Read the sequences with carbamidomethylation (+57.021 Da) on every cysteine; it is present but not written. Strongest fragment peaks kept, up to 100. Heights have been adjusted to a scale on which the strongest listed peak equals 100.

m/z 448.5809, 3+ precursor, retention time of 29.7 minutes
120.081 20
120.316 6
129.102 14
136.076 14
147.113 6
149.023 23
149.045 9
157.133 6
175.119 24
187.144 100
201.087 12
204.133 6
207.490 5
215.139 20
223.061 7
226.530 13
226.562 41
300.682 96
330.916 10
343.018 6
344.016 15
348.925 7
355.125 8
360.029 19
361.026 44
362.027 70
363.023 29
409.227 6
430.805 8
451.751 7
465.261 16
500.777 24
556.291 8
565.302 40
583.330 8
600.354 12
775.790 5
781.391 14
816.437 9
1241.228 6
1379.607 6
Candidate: TLEAITDPTARR (confidence 99%)
Precursor mass error: +0.3 ppm
Backbone bonds with an ion: 6 of 11
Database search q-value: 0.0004
Neutral mass: 1342.721 Da
Residues the ladder does not order: T1-L2, T6-D7, P8-R11
Fragment annotation: y1 at 175.119 | y5 at 600.354 | y5²⁺ at 300.682 | y7 at 816.437 | y8²⁺ at 465.261 | y9²⁺ at 500.777 | y10²⁺ at 565.302 | b2 at 215.139 | y5-NH3 at 583.330 | y10-H2O²⁺ at 556.291 | a2 at 187.144 | internal EA at 201.087

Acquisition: Origin (species): Fomitopsis pinicola. Digestion was done with trypsin. The measurements were made on Orbitrap Exploris 480.